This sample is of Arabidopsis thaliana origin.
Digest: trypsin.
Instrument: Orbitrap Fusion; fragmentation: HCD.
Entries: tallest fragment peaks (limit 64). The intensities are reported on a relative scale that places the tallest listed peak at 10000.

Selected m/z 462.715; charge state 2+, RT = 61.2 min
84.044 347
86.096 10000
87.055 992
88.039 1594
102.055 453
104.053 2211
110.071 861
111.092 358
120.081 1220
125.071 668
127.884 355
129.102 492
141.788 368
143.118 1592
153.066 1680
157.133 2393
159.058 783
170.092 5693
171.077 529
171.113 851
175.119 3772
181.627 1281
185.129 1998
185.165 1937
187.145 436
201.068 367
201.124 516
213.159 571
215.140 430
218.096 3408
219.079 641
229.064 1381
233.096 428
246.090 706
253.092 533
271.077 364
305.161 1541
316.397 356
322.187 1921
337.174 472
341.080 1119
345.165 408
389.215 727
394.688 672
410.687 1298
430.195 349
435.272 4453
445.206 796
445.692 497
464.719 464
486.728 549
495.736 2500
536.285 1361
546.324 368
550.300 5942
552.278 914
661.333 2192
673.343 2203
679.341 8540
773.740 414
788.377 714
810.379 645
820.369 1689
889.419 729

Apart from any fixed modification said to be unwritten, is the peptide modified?
Negative.

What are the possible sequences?
* NMEDIFR (firm, 99%)

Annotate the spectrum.
immonium E-H2O = 84.044, immonium L/I = 86.096, a1 = 87.055, immonium D = 88.039, immonium E = 102.055, immonium M = 104.053, immonium F = 120.081, y1 = 175.119, a2 = 218.096, b2-NH3 = 229.064, b2 = 246.090, y2-NH3 = 305.161, y2 = 322.187, y3 = 435.272, y4 = 550.300, y5-H2O = 661.333, y5 = 679.341, y6 = 810.379

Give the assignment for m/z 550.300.
It is y4 at m/z 550.300: the last 4 residues (DIFR), charge 1+.